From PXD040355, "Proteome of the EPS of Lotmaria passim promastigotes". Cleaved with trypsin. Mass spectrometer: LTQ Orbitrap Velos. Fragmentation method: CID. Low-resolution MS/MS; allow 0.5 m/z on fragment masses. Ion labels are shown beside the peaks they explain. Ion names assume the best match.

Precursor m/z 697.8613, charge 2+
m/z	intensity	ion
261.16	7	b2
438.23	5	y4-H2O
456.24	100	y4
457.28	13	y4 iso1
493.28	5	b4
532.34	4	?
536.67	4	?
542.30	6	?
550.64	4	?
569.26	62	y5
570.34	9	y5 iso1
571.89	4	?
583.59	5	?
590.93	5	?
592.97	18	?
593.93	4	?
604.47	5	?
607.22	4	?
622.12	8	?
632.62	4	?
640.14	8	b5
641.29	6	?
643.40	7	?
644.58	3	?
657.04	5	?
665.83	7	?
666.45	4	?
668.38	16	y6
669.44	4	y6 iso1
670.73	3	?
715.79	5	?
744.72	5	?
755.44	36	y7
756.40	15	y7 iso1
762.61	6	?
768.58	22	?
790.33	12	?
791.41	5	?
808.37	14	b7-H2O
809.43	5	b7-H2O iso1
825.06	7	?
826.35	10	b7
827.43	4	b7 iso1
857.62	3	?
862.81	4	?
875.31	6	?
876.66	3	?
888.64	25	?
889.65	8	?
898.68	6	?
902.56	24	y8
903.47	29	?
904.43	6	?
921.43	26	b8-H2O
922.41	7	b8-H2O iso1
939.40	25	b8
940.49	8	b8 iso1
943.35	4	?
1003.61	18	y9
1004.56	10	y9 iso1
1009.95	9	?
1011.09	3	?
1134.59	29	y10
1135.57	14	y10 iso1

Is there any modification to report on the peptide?
Yes. The peptide carries the following: oxidation on M2.

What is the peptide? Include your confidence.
{"IM[Oxidation]MTFSVIPSPR": "98%"}

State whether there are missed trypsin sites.
None present.

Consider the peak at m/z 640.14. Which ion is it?
mz=640.14; ion=b5; description=the first 5 residues (IMMTF), charge 1+